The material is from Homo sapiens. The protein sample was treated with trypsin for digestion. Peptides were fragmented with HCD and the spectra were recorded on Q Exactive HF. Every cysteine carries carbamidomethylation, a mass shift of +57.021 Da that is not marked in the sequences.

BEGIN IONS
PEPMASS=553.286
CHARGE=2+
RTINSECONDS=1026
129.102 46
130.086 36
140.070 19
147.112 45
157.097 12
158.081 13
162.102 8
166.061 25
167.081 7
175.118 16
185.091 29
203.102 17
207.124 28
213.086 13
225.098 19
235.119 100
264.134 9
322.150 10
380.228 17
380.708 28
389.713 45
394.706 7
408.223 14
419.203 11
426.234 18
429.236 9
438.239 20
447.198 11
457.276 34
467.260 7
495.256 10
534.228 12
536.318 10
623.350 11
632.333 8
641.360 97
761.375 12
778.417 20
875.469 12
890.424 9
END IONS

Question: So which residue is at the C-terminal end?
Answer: Lysine, symbol K.

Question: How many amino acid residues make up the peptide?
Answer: Its length is 11 residues.

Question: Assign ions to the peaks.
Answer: 129.102 y1-H2O, 130.086 y1-NH3, 147.112 y1, 157.097 int GV, 167.081 int SP-H2O, 185.091 int SP, 203.102 a2, 207.124 int PH-CO, 213.086 b2-H2O, 225.098 int HS, 235.119 int PH, 322.150 int PHS, 380.708 y8-H2O++, 389.713 y8++, 408.223 int PPGGV, 419.203 int PHSP, 429.236 y9-H2O++, 438.239 y9++, 447.198 b4-H2O, 457.276 y5, 534.228 b5-H2O, 623.350 y7-H2O, 641.360 y7, 778.417 y8, 875.469 y9

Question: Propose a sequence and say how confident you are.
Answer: ETPHSPPGGVK (high, 99%)

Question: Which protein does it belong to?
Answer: CapZ-interacting protein (RCSD1, Q6JBY9), residues 347 to 357.